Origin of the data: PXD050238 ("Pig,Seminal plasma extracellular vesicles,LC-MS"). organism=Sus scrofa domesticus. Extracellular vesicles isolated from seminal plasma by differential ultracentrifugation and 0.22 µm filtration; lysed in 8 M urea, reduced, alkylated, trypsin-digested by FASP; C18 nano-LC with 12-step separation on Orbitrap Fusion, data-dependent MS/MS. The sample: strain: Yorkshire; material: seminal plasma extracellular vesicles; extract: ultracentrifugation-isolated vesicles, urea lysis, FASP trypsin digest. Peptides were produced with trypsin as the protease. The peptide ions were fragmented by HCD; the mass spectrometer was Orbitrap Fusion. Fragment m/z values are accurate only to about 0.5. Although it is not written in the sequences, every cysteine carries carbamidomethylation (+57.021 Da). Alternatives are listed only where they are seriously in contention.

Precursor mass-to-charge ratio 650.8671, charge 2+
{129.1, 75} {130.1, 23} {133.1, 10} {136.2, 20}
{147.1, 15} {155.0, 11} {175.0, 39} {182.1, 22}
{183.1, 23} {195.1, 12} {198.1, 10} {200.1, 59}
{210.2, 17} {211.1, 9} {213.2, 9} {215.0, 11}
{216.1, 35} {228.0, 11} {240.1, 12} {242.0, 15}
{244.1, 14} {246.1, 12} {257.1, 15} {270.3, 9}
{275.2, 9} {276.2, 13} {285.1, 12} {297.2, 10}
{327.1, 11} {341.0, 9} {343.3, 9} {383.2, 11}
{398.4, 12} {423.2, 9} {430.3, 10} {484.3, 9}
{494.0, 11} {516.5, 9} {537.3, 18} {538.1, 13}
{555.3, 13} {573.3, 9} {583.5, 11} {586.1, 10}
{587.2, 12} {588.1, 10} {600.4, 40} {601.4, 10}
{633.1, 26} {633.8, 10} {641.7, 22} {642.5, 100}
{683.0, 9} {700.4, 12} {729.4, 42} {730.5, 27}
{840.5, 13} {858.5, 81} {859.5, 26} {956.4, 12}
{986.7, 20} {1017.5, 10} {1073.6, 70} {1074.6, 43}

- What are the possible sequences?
  QVSKEEGLALAR
Confidence: 99%

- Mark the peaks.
  858.5 y8 | 1073.6 y10 | 200.1 a2 | 1074.6 y10 isotope | 729.4 y7 | 600.4 y6 | 175.0 y1 | 859.5 y8 isotope | 986.7 y9 | 537.3 y10 2+ | 210.2 b2-H2O | 840.5 y8-H2O | 555.3 b5-NH3 | 246.1 y2 | 494.0 y9 2+ | 297.2 b3-H2O | 430.3 y4 | 601.4 y6 isotope

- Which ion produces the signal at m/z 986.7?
  Peak at m/z 986.7, assigned y9: the last 9 residues (KEEGLALAR), charge 1+.

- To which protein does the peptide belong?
  small monomeric GTPase (RIT1, F1RLM7), residues 177 to 188; it is shared, with other genes numbering 1.